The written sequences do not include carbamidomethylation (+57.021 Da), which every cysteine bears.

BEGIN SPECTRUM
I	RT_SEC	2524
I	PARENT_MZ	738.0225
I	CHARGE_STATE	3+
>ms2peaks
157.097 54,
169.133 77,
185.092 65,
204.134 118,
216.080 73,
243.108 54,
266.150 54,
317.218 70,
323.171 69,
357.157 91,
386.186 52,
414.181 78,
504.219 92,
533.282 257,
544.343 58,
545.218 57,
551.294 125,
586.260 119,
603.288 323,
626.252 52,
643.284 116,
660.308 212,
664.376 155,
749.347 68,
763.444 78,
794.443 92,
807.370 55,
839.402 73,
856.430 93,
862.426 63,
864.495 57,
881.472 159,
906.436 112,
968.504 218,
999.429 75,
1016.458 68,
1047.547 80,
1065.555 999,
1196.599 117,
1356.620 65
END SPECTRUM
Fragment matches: 204.13 (y2 +GK) | 317.22 (y3 +L) | 544.34 (y5 +NL) | 794.44 (y7 +SY) | 881.47 (y8 +S) | 968.50 (y9 +S) | 1065.56 (y10 +P) | 533.28 (y10²⁺) | 1196.60 (y11 +M) | 1356.62 (y12 +C) | 504.22 (b4) | 603.29 (b5 +V) | 660.31 (b6 +G) | 856.43 (b8 +PV) | 1016.46 (b9 +C) | 1047.55 (y10-H2O) | 586.26 (b5-NH3) | 643.28 (b6-NH3) | 839.40 (b8-NH3) | 999.43 (b9-NH3) | 157.10 (VG internal) | 185.09 (PS internal) | 243.11 (NQ internal) | 357.16 (PVC internal) | 414.18 (GPVC internal)
Suggested sequence: FNQNVGPVCMPSSSYNLLGK
Certainty: secure
Calculated mass: 2211.0453 Da
Intensity explained: 77%
Cleavages seen: 12 of 19
Source protein: Peptidase S1 domain-containing protein (NEZAVI_LOCUS10082, A0A9P0HFB8)
Location: 135-154
Protein's organism: Nezara viridula
Residues whose order the peaks leave open: F1-N4, P7-V8, S14-Y15, N16-L17, G19-K20

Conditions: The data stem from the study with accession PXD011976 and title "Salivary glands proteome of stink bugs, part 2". The sample comes from Nezara viridula. Sample conditions: material: salivary glands; sex and stage: mature female; extract: soluble protein extract, trypsin digest. For digestion, trypsin was used. Instrument = Q Exactive Plus.